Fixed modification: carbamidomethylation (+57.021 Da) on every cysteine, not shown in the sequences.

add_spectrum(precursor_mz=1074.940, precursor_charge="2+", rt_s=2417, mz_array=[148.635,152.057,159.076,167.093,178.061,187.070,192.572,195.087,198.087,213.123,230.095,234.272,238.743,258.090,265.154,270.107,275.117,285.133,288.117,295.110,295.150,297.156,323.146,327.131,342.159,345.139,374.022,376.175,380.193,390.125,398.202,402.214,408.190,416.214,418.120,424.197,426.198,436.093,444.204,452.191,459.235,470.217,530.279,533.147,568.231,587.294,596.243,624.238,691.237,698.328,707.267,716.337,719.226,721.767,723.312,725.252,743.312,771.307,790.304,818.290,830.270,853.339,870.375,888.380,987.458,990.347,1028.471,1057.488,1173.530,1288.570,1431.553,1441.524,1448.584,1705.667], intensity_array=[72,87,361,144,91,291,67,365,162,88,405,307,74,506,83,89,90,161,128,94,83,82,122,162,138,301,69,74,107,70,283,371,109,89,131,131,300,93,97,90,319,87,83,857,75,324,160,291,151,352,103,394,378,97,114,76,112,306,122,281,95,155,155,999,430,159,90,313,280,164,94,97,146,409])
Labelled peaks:
ion	m/z
y2	265.154
internal TGE-18	270.107
internal TGE	288.117
b4-18	297.156
internal GAGH	323.146
internal GHF	342.159
internal GTGE	345.139
y3	402.214
a5	416.214
internal PCC	418.120
b5-18	426.198
internal CCD	436.093
b5	444.204
y4	459.235
y5	530.279
internal PCCD	533.147
y6	587.294
y7-18	698.328
y7	716.337
internal PCCDW	719.226
internal PCCDWV	818.290
y15^2	853.339
y9-18	870.375
y9	888.380
y10	987.458
y11	1173.530
y12	1288.570
y13	1448.584
y15	1705.667
Proposed peptide: VGTGEPCCDWVGDEGAGHFV, 0.99
Modifications: only the fixed ones | Theoretical neutral mass: 2147.8677 Da | Bonds covered: 12 of 19 | Protein match: 6-phosphogluconate dehydrogenase, decarboxylating (PGD, P52209) | Protein's organism: Homo sapiens | Neutral mass: 2147.865 Da | Residues the ladder does not order: V1-E5, P6-C7, G12-D13, F19-V20

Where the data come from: The biological material was derived from Homo sapiens. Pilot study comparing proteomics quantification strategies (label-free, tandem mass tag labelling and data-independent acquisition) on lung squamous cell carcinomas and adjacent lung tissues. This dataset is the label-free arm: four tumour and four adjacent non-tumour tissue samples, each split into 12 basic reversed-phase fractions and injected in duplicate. Sample conditions: material: lung tissue; clinical group: lung squamous cell carcinoma tumor; method: label-free LC-MS/MS, Q Exactive, basic reversed-phase fractionation; fraction: bRPLC fraction 05. Fragmentation mode: HCD.